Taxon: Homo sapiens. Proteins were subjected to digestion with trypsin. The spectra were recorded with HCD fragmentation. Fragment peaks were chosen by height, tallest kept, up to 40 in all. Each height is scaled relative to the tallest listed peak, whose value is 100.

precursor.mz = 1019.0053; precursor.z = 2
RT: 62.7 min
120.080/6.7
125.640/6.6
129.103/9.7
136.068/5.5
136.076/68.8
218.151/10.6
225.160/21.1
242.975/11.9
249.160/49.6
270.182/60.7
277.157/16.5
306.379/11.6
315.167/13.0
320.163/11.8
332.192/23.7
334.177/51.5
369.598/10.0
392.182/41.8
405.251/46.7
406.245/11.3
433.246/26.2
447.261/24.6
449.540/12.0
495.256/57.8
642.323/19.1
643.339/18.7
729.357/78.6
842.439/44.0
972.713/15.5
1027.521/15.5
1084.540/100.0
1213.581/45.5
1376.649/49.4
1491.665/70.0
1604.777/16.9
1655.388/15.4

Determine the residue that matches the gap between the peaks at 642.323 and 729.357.
The match is serine (S): gap 87.034, residue mass 87.032.

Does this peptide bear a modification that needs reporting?
Nope.

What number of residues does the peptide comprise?
The peptide is 18 residues long.

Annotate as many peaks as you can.
218.15 y2 +AK, 332.19 y3 +N, 495.26 y4 +Y, 642.32 y5 +F, 729.36 y6 +S, 842.44 y7 +L, 1027.52 y9 +GQ, 1084.54 y10 +G, 1213.58 y11 +E, 1376.65 y12 +Y, 1491.67 y13 +D, 1604.78 y14 +L, 270.18 b3 +VGI, 433.25 b4 +Y, 315.17 y3-NH3, 643.34 b6-H2O, 129.10 a2, 405.25 a4, 249.16 int IY-CO, 277.16 int IY, 334.18 int GIY, 392.18 int YLD, 447.26 int GIYL, 120.08 imm F, 136.08 imm Y

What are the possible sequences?
VGIYLDYEGGQLSFYNAK
Est. probability: 99%
Other possibilities: none in contention

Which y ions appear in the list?
y2, y3, y4, y5, y6, y7, y9, y10, y11, y12, y13 and y14.

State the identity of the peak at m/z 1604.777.
m/z 1604.777: y14, the last 14 residues (LDYEGGQLSFYNAK), charge 1+.